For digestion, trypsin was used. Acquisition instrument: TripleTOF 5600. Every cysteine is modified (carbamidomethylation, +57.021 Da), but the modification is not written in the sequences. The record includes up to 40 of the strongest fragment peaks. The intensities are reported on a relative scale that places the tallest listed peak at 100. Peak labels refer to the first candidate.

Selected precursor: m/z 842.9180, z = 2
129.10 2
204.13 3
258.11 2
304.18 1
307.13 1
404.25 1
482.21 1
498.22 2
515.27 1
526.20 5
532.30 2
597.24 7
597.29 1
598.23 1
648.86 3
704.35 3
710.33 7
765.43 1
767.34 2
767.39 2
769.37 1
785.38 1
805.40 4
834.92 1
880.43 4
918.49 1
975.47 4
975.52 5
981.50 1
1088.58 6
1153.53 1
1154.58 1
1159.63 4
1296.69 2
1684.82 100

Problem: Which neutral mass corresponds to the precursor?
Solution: The m/z less the proton mass (1.00728), all multiplied by 2, is 1683.821 Da.

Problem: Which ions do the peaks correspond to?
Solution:
204.13 y2
258.11 b3
404.25 y4
526.20 b5
532.30 y5
597.24 b6
704.35 y7
710.33 b7
767.34 b8
805.40 y8
880.43 b9
918.49 y9
975.52 y10
981.50 b10
1088.58 y11
1153.53 b12
1159.63 y12
1296.69 y13
1684.82 precursor

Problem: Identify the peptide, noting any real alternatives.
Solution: DAAMHALGLTGDQTVGK - firm